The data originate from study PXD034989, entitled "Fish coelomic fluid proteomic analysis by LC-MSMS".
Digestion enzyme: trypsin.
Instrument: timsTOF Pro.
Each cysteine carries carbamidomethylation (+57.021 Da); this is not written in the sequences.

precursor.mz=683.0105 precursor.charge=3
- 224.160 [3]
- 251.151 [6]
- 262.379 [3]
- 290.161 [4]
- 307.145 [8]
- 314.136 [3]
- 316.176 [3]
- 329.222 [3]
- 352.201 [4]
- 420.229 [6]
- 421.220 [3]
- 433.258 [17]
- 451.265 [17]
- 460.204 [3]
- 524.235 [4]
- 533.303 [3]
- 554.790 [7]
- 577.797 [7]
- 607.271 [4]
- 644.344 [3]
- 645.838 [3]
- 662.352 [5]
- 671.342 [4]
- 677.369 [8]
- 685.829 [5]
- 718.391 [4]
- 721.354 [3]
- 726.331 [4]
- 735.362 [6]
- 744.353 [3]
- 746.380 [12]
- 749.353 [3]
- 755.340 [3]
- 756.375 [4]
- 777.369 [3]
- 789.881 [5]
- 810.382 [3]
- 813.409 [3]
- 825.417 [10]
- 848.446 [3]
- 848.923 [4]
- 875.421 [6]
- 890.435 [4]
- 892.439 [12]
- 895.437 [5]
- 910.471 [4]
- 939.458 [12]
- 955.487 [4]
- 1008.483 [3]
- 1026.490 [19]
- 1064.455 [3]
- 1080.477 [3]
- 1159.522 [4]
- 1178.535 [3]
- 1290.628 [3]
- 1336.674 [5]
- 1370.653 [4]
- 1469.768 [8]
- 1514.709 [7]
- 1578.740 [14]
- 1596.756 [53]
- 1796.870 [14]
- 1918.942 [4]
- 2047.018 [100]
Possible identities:
* HLTVPESEKSNYELLCK, firm, 99%
Mods: only the fixed ones; Elemental formula: C89H143N23O30S; Precursor mass error: +0.2 ppm; Explained intensity: 73%; Bond coverage: 13 of 16; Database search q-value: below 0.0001; Source protein: Serotransferrin (tfa, A0A8D0AFZ3); Protein positions: 219-235; Neutral mass: 2046.010 Da; Order taken from the database: P5-E6, S7-E8, C16-K17
Peak annotations: parent at 2047.018, y13 at 1596.756, y8 at 1026.490, b4 at 451.265, b4-H2O at 433.258, y15 at 1796.870, y13-H2O at 1578.740, b7-H2O at 746.380, y7 at 939.458, y6 at 825.417, y2 at 307.145, b6 at 677.369, y9²⁺ at 577.797, b10²⁺ at 554.790, b13 at 1514.709, b2 at 251.151, y3 at 420.229, b8-H2O at 875.421, y11²⁺ at 685.829, y5 at 662.352, y13-H2O²⁺ at 789.881, y16²⁺ at 955.487, y15-NH3²⁺ at 890.435, b3 at 352.201, y11 at 1370.653, b13-NH3²⁺ at 749.353, PES internal at 314.136, y4 at 533.303, y8-H2O at 1008.483, y5-H2O at 644.344